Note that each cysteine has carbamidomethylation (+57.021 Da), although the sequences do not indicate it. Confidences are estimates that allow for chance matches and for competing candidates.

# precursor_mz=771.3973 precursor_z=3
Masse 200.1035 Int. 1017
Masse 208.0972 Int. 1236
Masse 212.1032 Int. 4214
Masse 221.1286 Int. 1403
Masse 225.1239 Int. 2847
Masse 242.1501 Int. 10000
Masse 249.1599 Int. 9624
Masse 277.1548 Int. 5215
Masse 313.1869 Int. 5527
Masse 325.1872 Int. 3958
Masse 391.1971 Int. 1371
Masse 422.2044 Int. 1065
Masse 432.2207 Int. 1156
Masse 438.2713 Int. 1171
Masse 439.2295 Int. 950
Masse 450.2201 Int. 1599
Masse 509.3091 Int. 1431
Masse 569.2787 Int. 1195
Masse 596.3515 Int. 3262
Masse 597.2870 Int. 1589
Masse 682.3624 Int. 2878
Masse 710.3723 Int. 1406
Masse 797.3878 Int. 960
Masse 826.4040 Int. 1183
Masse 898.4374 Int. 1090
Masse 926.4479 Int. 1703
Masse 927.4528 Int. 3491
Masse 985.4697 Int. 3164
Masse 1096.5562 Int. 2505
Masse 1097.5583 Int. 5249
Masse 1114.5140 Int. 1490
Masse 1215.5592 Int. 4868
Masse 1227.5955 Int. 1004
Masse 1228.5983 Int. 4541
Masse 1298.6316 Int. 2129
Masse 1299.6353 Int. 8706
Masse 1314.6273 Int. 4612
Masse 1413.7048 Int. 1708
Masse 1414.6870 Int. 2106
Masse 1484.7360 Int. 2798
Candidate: YLNPNLLAVVTESTDLHQER
Posterior probability: 99%
Not ruled out: n/a
Formula: C101H162N28O34; Precursor mass error: -4.6 ppm; Intensity explained: 42%
Annotation:
Masse 200.1035 Int. 1017 [?]
Masse 208.0972 Int. 1236 [?]
Masse 212.1032 Int. 4214 [?]
Masse 221.1286 Int. 1403 [?]
Masse 225.1239 Int. 2847 [?]
Masse 242.1501 Int. 10000 [?]
Masse 249.1599 Int. 9624 [a2]
Masse 277.1548 Int. 5215 [b2]
Masse 313.1869 Int. 5527 [?]
Masse 325.1872 Int. 3958 [int. LNP]
Masse 391.1971 Int. 1371 [b3]
Masse 422.2044 Int. 1065 [?]
Masse 432.2207 Int. 1156 [y3]
Masse 438.2713 Int. 1171 [int. PNLL]
Masse 439.2295 Int. 950 [int. LNPN]
Masse 450.2201 Int. 1599 [?]
Masse 509.3091 Int. 1431 [int. PNLLA]
Masse 569.2787 Int. 1195 [y4]
Masse 596.3515 Int. 3262 [?]
Masse 597.2870 Int. 1589 [?]
Masse 682.3624 Int. 2878 [y5]
Masse 710.3723 Int. 1406 [?]
Masse 797.3878 Int. 960 [y6]
Masse 826.4040 Int. 1183 [?]
Masse 898.4374 Int. 1090 [y7]
Masse 926.4479 Int. 1703 [?]
Masse 927.4528 Int. 3491 [?]
Masse 985.4697 Int. 3164 [y8]
Masse 1096.5562 Int. 2505 [?]
Masse 1097.5583 Int. 5249 [?]
Masse 1114.5140 Int. 1490 [y9]
Masse 1215.5592 Int. 4868 [y10]
Masse 1227.5955 Int. 1004 [?]
Masse 1228.5983 Int. 4541 [?]
Masse 1298.6316 Int. 2129 [?]
Masse 1299.6353 Int. 8706 [?]
Masse 1314.6273 Int. 4612 [y11]
Masse 1413.7048 Int. 1708 [y12]
Masse 1414.6870 Int. 2106 [?]
Masse 1484.7360 Int. 2798 [y13]
Likely interfering peptide: LQAMGLTDLFSSEK [z=2] - b2 242.1501, b3 313.1869, y4 450.2201, y5 597.2870, y6 710.3723, y8 926.4479, y10 1096.5562, y11 1227.5955, y12 1298.6316

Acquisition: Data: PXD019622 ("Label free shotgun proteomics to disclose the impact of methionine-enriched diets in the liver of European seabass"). The sample analysed here came from Dicentrarchus labrax. Recorded for this sample: material: liver; time: 85 days of feeding. Enzyme used for proteolysis: trypsin. The experiment used Q Exactive as its mass spectrometer.